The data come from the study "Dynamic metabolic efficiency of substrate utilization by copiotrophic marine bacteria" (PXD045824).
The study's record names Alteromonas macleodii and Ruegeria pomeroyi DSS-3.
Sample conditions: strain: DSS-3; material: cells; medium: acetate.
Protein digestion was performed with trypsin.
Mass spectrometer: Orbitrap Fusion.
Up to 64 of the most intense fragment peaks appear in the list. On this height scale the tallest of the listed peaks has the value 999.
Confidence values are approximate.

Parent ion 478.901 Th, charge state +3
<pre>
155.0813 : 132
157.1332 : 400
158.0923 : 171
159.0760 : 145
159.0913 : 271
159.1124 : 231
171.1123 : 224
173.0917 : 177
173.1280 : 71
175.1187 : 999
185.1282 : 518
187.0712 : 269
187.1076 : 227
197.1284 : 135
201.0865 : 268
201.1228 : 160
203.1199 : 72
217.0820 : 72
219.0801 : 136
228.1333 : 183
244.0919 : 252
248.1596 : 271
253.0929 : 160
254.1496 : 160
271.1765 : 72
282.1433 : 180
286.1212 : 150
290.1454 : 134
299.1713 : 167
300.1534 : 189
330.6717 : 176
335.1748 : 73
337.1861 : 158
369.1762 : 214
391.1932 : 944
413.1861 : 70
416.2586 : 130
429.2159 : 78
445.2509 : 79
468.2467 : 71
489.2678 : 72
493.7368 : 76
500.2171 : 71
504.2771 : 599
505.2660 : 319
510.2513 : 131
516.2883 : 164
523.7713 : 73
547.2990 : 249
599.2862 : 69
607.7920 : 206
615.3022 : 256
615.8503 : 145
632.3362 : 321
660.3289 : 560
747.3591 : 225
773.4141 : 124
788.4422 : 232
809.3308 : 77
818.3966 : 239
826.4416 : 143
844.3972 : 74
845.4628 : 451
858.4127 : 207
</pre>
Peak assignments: [(158.0923, "y1-NH3"), (173.0917, "a2"), (175.1187, "y1"), (201.0865, "b2"), (282.1433, "b3-H2O"), (290.1454, "y2"), (300.1534, "b3"), (391.1932, "y3"), (413.1861, "b4-H2O"), (500.2171, "b5-H2O"), (504.2771, "y4"), (599.2862, "b6-H2O"), (615.3022, "y5-NH3"), (632.3362, "y5"), (747.3591, "y6"), (818.3966, "y7")]
Proposed peptides:
* EAVMSVADQITDR | very high, 99%
Modifications: none; Chemical formula: C58H99N17O23S; Theoretical neutral mass: 1433.6820 Da; Bond coverage: 9 of 12; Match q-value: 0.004; Protein match: Shikimate dehydrogenase (NADP(+)) (aroE, Q5LLN1); Position in protein: 71-83